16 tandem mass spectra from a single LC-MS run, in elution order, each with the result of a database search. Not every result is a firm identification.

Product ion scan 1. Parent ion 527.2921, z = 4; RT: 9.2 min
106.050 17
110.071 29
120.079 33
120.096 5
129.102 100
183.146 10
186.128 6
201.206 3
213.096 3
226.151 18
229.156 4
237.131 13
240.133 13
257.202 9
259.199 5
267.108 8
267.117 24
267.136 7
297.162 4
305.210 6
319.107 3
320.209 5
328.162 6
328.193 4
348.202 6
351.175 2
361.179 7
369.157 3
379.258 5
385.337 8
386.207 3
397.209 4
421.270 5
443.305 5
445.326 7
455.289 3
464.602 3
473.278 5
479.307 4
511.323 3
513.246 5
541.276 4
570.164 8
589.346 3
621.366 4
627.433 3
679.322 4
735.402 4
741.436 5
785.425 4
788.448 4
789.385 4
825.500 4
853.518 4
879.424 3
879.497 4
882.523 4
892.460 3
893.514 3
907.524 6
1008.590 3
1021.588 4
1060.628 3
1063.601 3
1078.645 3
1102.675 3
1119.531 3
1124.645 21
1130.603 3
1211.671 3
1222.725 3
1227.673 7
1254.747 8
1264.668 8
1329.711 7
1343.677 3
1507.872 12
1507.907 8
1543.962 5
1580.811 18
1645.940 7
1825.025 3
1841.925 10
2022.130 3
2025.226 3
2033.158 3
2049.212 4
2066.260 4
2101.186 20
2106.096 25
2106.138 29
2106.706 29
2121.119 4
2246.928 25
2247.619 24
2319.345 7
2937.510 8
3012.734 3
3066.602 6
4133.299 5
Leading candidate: unassigned

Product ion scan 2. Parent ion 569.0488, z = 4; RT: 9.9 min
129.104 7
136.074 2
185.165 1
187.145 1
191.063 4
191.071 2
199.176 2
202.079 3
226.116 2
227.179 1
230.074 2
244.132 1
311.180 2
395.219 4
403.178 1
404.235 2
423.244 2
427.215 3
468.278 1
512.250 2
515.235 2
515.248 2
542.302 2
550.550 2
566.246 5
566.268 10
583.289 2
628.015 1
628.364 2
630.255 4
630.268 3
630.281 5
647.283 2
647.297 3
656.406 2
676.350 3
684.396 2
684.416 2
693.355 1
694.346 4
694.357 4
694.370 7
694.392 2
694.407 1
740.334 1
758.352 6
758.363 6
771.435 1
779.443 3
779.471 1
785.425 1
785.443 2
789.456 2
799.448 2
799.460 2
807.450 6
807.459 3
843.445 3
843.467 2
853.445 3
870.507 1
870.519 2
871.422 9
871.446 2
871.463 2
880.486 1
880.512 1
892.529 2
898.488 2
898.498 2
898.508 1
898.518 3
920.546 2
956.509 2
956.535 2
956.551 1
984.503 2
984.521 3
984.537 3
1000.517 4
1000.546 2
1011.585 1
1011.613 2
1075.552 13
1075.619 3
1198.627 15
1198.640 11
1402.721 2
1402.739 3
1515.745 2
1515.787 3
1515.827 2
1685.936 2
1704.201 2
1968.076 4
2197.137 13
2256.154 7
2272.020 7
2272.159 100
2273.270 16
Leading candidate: GPRGM(+15.99)DKLIVDGRGKATISNDG (90%)
Fragment annotation:
191.063,y_2
311.180,b_3
427.215,b_8-H2O²⁺
515.235,b_5
542.302,b_10²⁺
566.268,b_6-CH4SO
628.015,b_18³⁺
630.268,b_6
693.355,y_14-NH3²⁺
758.363,b_7
807.450,b_8-CH4SO
843.445,a_8
853.445,b_8-H2O
871.446,b_8
871.463,y_17-NH3²⁺
956.535,a_9
984.537,b_9
1000.517,y_10-H2O
1075.552,y_11
1198.627,b_11
1402.721,y_14
1515.827,y_15

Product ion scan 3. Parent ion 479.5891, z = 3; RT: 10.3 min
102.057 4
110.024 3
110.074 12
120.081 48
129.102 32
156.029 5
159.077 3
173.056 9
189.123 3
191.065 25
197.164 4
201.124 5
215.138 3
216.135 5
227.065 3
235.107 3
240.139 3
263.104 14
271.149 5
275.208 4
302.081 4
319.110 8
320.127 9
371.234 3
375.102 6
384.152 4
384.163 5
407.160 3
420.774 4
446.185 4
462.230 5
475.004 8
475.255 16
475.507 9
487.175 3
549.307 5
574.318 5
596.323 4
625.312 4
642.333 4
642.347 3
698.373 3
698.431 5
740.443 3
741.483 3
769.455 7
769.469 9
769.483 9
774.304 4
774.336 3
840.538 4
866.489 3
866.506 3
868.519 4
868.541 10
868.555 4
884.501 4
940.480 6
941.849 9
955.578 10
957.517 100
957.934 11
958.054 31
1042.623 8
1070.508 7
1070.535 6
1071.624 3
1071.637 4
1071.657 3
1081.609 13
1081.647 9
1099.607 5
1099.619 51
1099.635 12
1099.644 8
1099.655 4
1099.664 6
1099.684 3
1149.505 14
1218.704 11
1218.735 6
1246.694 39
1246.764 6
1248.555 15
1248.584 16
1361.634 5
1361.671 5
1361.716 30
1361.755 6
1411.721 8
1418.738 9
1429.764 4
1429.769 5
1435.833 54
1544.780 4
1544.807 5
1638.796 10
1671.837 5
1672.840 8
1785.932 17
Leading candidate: SKLARAAAVSSGFDG (99%)
Fragment annotation:
120.081,imm F
173.056,y_2-H2O
191.065,y_2
216.135,b_2
320.127,y_3-H2O
407.160,int SGFD
698.431,b_7
769.469,b_8
840.538,a_9
868.541,b_9
955.578,b_10
1071.624,a_12
1081.609,b_12-H2O
1099.619,b_12
1218.704,a_13
1246.694,b_13
1361.716,b_14

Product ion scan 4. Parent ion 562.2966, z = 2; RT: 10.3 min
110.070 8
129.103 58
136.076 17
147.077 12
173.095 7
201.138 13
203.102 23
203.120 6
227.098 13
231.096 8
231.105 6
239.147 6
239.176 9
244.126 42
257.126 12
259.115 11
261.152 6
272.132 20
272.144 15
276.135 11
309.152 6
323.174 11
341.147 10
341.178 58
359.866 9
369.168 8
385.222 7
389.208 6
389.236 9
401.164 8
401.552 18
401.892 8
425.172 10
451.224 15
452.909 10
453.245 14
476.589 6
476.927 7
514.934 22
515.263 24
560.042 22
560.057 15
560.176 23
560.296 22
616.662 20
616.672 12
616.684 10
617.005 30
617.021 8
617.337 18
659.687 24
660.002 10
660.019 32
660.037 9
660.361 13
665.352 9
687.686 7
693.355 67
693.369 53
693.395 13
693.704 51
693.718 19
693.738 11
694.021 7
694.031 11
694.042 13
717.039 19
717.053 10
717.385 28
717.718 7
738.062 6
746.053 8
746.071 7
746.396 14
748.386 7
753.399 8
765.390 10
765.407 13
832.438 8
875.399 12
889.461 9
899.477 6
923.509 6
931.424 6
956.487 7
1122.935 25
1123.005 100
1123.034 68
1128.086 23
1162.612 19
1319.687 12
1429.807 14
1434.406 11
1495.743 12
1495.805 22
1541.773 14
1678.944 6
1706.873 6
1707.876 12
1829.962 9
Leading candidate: not identified

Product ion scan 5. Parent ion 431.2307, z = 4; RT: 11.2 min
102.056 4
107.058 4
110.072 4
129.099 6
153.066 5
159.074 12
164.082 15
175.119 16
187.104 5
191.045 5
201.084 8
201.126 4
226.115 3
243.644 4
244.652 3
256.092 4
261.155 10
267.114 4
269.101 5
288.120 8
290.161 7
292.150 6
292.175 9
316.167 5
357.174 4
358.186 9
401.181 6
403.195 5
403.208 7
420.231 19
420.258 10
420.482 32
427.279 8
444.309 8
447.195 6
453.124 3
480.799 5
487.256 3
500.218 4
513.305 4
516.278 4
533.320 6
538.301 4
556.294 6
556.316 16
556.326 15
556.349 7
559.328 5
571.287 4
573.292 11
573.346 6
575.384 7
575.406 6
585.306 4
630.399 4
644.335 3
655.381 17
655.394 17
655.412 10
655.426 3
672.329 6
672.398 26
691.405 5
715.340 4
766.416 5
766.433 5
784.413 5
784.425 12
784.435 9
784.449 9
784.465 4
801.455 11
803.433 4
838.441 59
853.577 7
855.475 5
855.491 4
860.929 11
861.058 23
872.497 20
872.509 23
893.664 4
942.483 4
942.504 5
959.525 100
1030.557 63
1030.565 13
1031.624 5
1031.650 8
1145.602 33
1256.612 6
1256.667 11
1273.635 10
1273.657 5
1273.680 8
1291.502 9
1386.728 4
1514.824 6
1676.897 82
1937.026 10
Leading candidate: none found

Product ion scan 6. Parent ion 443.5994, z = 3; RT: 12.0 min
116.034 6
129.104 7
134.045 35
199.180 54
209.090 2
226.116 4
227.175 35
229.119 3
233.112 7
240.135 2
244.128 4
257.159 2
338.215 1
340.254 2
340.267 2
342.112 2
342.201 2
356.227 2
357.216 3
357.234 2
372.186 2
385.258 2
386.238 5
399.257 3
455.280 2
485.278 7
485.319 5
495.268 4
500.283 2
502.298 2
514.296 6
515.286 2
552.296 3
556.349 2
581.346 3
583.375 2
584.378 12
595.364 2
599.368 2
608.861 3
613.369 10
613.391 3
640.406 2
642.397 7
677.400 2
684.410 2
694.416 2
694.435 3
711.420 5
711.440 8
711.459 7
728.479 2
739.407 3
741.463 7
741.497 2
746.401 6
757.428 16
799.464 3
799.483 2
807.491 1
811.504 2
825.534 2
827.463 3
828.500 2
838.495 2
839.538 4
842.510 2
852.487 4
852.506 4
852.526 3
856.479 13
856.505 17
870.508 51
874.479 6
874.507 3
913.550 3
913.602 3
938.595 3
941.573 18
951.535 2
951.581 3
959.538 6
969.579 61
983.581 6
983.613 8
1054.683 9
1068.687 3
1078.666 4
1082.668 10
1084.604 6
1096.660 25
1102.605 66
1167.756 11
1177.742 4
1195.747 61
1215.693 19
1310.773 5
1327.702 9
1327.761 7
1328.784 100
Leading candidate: LLLDKGAKVSAVD (99%)
Fragment annotation:
116.034,y_1-H2O
134.045,y_1
199.180,a_2
227.175,b_2
229.119,int LD
233.112,y_2
244.128,int DK
257.159,int KGA
340.254,b_3
342.201,int LLD
356.227,b_7²⁺
372.186,int DKGA
385.258,int KGAK
386.238,int AKVS
455.280,b_4
495.268,y_10²⁺
583.375,b_5
640.406,b_6
694.416,b_7-NH3
711.440,b_7
746.401,y_8
839.538,b_8
856.479,y_9-H2O
874.507,y_9
938.595,b_9
1078.666,b_11-H2O
1084.604,y_11-H2O
1096.660,b_11
1102.605,y_11
1177.742,b_12-H2O
1195.747,b_12
1215.693,y_12
1328.784,p

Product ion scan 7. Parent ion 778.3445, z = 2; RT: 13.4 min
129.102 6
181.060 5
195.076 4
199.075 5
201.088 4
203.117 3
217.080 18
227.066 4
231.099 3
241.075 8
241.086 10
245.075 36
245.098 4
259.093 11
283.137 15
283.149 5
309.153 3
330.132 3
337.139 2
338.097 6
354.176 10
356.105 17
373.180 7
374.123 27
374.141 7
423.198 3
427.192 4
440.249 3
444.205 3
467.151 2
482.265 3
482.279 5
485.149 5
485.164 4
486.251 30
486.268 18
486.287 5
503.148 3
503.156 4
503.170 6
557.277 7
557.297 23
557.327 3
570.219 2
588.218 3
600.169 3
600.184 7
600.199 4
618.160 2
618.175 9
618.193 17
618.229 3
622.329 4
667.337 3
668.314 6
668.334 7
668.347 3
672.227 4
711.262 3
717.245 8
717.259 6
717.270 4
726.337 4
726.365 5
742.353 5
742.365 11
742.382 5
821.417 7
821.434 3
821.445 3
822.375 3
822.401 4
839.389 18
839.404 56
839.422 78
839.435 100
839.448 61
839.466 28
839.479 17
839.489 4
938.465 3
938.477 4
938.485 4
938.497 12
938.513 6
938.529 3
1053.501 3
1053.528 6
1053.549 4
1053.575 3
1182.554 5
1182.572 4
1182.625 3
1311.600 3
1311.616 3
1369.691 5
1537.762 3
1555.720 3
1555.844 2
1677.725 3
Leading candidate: no reliable match

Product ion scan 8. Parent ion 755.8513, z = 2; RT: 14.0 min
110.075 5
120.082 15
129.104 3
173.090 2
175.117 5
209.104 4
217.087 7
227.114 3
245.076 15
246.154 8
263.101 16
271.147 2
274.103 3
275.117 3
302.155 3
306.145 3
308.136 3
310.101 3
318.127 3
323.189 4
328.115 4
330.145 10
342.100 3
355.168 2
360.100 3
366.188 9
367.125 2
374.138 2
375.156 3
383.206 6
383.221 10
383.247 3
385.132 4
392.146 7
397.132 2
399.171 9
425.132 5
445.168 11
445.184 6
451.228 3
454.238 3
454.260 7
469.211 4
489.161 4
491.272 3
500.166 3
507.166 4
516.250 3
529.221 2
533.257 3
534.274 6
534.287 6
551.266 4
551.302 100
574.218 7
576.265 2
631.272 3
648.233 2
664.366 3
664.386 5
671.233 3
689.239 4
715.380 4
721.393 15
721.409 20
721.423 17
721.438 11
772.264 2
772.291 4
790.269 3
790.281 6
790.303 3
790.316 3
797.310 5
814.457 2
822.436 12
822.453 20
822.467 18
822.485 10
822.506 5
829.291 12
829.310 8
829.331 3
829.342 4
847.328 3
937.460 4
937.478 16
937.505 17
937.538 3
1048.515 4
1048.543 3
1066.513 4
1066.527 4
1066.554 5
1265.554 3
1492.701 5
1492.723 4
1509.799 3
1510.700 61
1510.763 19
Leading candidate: (-17.03)-QAFDEDTGLPAHAR (99%)
Fragment annotation:
120.082,imm F
175.117,y_1
246.154,y_2
274.103,int DTG
302.155,a_3
330.145,b_3
360.100,int DED
366.188,y_3-NH3
383.221,y_3
392.146,int FDE
445.168,b_4
454.260,y_4
534.274,y_5-NH3
551.302,y_5
574.218,b_5
664.386,y_6
671.233,b_6-H2O
689.239,b_6
721.409,y_7
772.291,b_7-H2O
790.281,b_7
822.453,y_8
829.291,b_8-H2O
937.478,y_9
1048.515,y_10-H2O
1066.527,y_10
1265.554,b_12

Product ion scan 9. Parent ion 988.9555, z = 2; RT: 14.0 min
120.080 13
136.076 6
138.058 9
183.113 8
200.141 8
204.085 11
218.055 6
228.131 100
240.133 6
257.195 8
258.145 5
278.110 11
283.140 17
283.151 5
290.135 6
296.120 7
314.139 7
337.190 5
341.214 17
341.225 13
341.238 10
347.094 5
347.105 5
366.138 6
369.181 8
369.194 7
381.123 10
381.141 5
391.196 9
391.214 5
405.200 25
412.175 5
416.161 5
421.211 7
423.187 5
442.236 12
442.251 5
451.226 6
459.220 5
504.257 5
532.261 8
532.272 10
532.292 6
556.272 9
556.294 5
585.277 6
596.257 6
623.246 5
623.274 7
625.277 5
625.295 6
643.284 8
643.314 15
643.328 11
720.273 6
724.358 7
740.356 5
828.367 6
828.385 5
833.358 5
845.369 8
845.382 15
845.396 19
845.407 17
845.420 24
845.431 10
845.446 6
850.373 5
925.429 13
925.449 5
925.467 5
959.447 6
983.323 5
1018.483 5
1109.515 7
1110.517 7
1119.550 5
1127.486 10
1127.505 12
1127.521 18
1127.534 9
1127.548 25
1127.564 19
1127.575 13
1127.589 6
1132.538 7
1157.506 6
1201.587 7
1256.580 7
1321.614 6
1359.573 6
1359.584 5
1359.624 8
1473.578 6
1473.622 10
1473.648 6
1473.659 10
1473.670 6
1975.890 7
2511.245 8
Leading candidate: INIYNCEPANPSEKNSPS (99%)
Fragment annotation:
136.076,imm Y
200.141,a_2
228.131,b_2
283.140,int PAN
290.135,y_3
341.214,b_3
381.123,int YNC
391.196,int NIY
459.220,int SEKN
532.272,y_5
556.272,int PSEKN
643.314,y_6-H2O
828.367,y_8-NH3
833.358,b_7-NH3
845.396,y_8
850.373,b_7
959.447,y_9
1018.483,b_9
1109.515,y_11-H2O
1110.517,y_11-NH3
1127.534,y_11
1256.580,y_12
1359.584,y_13
1473.622,y_14

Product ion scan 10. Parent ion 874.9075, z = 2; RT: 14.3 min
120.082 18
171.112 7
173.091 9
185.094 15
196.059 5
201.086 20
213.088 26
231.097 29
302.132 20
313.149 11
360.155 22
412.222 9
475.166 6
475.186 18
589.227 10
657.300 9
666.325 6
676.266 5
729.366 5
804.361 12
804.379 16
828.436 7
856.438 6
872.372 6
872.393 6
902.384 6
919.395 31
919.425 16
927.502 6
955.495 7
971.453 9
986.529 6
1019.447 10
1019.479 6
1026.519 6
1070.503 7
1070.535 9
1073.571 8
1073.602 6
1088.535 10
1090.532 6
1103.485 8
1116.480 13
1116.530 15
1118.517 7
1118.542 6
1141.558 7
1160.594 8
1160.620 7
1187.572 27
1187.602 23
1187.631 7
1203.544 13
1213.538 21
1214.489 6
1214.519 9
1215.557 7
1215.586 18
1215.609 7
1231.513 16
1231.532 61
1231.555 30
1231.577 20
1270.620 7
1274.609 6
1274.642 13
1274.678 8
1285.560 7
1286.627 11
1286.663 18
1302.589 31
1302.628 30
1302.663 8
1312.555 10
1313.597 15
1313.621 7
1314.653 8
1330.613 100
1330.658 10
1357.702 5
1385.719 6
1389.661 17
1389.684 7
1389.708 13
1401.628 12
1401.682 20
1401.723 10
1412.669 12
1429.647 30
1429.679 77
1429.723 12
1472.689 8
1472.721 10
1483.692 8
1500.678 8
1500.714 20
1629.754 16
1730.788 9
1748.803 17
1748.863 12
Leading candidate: DPFDNSSRPSQVVAET (99%)
Fragment annotation:
120.082,imm F
171.112,int VA
173.091,int AE-CO
185.094,a_2
201.086,int AE
213.088,b_2
231.097,y_2-H2O
302.132,y_3-H2O
360.155,b_3
412.222,int PSQV
475.186,b_4
589.227,b_5
657.300,b_12-NH3²⁺
676.266,b_6
919.395,b_8
986.529,y_9
1073.571,y_10
1103.485,b_10
1160.594,y_11
1203.544,a_11
1213.538,b_11-H2O
1214.519,b_11-NH3
1231.532,b_11
1274.642,y_12
1313.597,b_12-NH3
1330.613,b_12
1389.661,y_13
1401.682,a_13
1412.669,b_13-NH3
1429.679,b_13
1472.721,a_14
1483.692,b_14-NH3
1500.714,b_14
1629.754,b_15

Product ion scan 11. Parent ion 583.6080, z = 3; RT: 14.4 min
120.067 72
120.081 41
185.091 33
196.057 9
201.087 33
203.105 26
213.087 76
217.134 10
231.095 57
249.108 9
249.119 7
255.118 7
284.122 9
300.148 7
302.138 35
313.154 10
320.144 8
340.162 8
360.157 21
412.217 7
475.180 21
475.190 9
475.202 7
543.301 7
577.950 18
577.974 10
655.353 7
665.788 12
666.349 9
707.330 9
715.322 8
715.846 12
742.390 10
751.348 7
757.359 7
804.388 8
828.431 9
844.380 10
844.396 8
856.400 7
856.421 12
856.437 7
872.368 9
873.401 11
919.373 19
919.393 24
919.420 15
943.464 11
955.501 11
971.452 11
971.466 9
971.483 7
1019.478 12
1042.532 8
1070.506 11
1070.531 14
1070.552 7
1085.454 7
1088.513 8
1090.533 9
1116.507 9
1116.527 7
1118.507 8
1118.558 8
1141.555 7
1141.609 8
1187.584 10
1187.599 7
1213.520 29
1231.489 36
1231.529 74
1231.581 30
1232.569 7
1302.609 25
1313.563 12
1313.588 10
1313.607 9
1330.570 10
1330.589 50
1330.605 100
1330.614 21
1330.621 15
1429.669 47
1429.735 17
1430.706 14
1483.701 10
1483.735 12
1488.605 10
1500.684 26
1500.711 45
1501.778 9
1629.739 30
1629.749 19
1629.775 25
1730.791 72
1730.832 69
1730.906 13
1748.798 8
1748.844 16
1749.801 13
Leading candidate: DPFDNSSRPSQVVAET (99%)
Fragment annotation:
120.067,y_1
120.081,imm F
185.091,a_2
213.087,b_2
231.095,y_2-H2O
249.108,y_2
302.138,y_3-H2O
320.144,y_3
360.157,b_3
412.217,int PSQV
475.180,b_4
919.393,b_8
1085.454,b_10-H2O
1213.520,b_11-H2O
1231.529,b_11
1302.609,a_12
1313.588,b_12-NH3
1330.605,b_12
1429.669,b_13
1483.701,b_14-NH3
1500.711,b_14
1629.749,b_15
1748.798,p
1749.801,p 13C

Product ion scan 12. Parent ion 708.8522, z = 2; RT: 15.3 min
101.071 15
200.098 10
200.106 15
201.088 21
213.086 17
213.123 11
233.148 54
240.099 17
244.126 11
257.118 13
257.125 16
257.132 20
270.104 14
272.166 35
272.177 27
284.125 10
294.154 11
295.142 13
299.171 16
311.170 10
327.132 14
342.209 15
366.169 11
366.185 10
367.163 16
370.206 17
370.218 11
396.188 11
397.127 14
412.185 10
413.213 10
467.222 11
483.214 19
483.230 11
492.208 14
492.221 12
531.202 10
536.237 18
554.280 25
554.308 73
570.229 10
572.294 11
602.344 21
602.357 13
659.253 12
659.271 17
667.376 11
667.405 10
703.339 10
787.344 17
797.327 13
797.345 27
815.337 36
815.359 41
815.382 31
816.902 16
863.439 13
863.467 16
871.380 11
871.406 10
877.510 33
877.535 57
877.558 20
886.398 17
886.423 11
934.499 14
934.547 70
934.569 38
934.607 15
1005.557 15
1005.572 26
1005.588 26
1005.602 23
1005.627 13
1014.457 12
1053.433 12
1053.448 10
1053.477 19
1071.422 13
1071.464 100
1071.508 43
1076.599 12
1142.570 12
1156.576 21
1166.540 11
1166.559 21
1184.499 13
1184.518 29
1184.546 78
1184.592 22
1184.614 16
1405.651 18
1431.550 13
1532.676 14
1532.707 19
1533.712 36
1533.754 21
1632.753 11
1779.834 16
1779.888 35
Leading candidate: AESDQQGVAQGIIT (99%)
Fragment annotation:
101.071,imm Q
201.088,b_2
233.148,y_2
257.125,int AQG
270.104,b_3-H2O
299.171,int VAQ
531.202,b_5
602.357,y_6
659.271,b_6
797.345,b_8-H2O
815.359,b_8
886.398,b_9
1014.457,b_10
1053.448,b_11-H2O
1071.464,b_11
1166.540,b_12-H2O
1184.546,b_12

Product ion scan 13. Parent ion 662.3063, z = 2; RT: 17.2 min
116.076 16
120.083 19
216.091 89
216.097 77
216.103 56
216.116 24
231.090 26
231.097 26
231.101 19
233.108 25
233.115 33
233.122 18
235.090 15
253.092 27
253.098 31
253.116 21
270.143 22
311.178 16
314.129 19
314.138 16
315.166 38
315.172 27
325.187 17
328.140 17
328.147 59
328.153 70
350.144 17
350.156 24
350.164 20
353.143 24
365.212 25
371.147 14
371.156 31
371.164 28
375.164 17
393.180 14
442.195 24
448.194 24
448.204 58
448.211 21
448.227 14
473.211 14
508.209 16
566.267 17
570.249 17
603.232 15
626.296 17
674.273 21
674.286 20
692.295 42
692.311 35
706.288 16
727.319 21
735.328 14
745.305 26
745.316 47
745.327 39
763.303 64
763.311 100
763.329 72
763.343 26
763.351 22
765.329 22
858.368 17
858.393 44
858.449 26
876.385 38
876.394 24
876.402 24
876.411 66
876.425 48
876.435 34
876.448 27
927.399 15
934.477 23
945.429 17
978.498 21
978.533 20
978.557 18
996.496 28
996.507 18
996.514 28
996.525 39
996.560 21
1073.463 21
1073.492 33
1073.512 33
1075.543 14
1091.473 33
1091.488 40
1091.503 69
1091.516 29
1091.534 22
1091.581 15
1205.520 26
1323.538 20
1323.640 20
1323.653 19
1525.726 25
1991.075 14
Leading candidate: GPTDSYAAISQVD (90%)
Fragment annotation:
233.115,y_2
353.143,b_4-H2O
371.156,b_4
448.204,y_4
674.273,b_7-H2O
692.295,b_7
735.328,a_8
745.316,b_8-H2O
763.329,b_8
858.393,b_9-H2O
876.411,b_9
945.429,b_10-H2O
1073.492,b_11-H2O
1091.503,b_11

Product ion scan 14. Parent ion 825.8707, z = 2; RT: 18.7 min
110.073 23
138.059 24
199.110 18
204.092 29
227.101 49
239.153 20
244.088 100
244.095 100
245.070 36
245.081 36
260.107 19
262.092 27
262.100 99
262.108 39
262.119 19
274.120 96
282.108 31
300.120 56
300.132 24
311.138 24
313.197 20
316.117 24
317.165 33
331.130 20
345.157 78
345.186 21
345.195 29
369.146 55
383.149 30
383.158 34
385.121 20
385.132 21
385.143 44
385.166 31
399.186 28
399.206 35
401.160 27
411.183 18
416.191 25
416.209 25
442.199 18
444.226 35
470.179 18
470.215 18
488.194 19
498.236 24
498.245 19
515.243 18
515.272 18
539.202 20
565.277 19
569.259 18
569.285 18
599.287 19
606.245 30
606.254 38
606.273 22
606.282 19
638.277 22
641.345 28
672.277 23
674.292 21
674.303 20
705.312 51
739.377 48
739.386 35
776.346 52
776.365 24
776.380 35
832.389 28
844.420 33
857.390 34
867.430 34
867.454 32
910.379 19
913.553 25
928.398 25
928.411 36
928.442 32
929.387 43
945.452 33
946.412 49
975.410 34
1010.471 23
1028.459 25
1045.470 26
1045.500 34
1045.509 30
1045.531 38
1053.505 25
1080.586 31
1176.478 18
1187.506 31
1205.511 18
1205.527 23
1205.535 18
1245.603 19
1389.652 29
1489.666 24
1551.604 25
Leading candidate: NSPSDTSSVAVGCLAQD (90%)
Fragment annotation:
244.095,y_2-H2O
245.081,y_2-NH3
260.107,int VGC
262.100,y_2
274.120,int GCL
282.108,b_3-NH3
300.120,int PSD
316.117,y_3-NH3
345.157,int GCLA
369.146,b_4-NH3
606.254,y_6
705.312,y_7
776.365,y_8
928.398,b_10-H2O
929.387,b_10-NH3
945.452,y_10-NH3
946.412,b_10
1028.459,b_11-NH3
1045.470,b_11
1187.506,b_13-H2O
1205.511,b_13
1389.652,b_15

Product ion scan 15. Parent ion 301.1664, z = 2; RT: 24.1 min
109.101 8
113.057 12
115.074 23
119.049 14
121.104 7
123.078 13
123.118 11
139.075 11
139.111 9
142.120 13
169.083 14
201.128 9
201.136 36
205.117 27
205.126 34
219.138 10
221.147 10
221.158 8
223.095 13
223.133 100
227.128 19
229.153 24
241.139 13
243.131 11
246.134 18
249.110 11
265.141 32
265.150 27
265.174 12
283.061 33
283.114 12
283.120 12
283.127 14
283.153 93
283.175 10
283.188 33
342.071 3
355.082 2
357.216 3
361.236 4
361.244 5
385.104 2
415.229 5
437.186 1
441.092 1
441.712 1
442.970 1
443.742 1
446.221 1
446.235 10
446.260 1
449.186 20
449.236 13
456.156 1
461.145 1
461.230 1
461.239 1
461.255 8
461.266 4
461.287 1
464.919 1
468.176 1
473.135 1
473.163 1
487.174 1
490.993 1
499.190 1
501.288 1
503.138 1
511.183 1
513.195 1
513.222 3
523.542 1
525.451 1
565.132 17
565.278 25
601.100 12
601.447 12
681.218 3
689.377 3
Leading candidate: no peptide assigned

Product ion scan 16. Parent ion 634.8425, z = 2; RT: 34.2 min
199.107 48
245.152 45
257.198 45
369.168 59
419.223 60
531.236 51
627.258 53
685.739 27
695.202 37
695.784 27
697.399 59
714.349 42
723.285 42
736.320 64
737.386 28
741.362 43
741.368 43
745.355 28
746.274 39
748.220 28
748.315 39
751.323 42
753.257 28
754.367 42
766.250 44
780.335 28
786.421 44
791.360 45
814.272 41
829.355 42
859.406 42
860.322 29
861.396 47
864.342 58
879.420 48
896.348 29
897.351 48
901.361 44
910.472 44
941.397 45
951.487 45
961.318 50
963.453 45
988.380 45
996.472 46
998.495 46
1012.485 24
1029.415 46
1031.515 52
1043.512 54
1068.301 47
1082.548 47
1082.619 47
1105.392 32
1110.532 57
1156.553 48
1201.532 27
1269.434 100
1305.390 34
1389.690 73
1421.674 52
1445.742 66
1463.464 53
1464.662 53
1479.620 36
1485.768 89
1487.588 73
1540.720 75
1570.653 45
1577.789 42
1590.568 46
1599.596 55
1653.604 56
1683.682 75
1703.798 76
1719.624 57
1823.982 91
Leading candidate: no reliable match

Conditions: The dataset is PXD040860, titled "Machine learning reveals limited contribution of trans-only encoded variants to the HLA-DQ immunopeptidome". The biological material was derived from Homo sapiens. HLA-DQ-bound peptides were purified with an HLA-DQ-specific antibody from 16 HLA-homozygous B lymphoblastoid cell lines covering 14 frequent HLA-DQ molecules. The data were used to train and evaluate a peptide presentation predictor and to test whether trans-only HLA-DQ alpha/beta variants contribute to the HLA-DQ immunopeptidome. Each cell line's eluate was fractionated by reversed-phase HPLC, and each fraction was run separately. Sample details: run type: fraction series; strain: IHW09090; material: HLA-homozygous B lymphoblastoid cells; medium: RPMI with 15% fetal bovine serum and sodium pyruvate; extract: HLA-DQ-bound peptides (SPVL3 antibody affinity eluate); fraction: RP-HPLC fraction 19. Protease digestion: not performed. Mass spectrometer used: TripleTOF 5600.